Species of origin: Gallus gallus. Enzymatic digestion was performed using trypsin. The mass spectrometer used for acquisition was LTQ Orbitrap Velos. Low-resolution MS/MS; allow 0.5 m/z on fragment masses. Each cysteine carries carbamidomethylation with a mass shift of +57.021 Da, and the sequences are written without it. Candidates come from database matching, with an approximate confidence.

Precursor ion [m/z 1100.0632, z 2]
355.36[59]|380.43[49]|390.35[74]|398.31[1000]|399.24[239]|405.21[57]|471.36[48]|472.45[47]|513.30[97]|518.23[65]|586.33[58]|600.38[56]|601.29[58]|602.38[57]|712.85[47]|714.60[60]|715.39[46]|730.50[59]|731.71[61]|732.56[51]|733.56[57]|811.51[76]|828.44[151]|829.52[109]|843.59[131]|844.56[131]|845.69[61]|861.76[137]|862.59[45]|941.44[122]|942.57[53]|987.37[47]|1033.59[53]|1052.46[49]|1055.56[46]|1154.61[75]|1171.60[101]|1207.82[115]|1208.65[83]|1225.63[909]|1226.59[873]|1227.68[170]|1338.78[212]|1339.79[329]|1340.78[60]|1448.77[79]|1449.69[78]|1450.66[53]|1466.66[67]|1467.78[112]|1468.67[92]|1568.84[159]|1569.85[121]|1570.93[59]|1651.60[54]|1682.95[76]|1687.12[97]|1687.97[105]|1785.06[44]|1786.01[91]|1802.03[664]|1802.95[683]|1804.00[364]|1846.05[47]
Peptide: IIQYLTELPENKEDDPGPK
Confidence: high
Other possibilities: none
Chemical formula: C98H155N23O34
Cleavages seen: 8 of 18
From protein: HEAT repeat-containing protein 1 (HEATR1, A0A8V0Y8Z0)
Taxon: Gallus gallus
Identified fragments: 355.36 = b3+ | 380.43 = y4-H2O+ | 398.31 = y4+ | 399.24 = y4+ isotope | 513.30 = y5+ | 518.23 = b4+ | 714.60 = b6-H2O+ | 843.59 = b7-H2O+ | 1225.63 = y11+ | 1226.59 = y11+ isotope | 1338.78 = y12+ | 1467.78 = y13+ | 1468.67 = y13+ isotope | 1568.84 = y14+ | 1569.85 = y14+ isotope | 1687.12 = b14+ | 1687.97 = b14+ isotope | 1785.06 = b15-NH3+ | 1802.03 = b15+ | 1802.95 = b15+ isotope